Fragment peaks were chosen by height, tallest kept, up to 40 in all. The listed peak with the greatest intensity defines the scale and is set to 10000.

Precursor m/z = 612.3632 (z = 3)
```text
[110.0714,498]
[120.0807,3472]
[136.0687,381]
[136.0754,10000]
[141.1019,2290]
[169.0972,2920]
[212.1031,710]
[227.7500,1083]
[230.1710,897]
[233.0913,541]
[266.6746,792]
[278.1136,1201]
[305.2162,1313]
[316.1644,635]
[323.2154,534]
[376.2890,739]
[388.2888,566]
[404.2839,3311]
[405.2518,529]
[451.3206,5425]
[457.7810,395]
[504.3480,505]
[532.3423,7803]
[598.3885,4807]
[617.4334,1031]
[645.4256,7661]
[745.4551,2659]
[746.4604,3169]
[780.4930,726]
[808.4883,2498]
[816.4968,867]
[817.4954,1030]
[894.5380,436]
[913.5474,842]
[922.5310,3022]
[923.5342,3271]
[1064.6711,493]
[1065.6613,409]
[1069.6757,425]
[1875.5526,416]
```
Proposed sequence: (tmtpro)-VQIYNPAFFK(tmtpro), probability 0.99
Chemical formula: C77[13C]14H137N15[15N]4O20; Precursor mass error: +2.1 ppm; Bond coverage: 9 of 9; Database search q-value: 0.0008; Protein: CMP-N-acetylneuraminate-beta-galactosamide-alpha-2,3-sialyltransferase 2 (ST3GAL2, Q16842); Position in protein: 254-263; Neutral mass: 1834.068 Da
Fragment assignments:
120.0807	immonium F
136.0754	immonium Y
141.1019	internal-PA-CO
169.0972	internal-PA
212.1031	internal-NP
278.1136	internal-YN
305.2162	intact tag
316.1644	internal-PAF
376.2890	a1
404.2839	b1
451.3206	y1
504.3480	a2
532.3423	b2
598.3885	y2
617.4334	a3
645.4256	b3
745.4551	y3
780.4930	a4
808.4883	b4
816.4968	y4
894.5380	a5
913.5474	y5
922.5310	b5
923.5342	b5 isotope

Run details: Origin (species): Homo sapiens. Sample conditions: material: cells. Digestion was done with trypsin. Fragmentation used: HCD.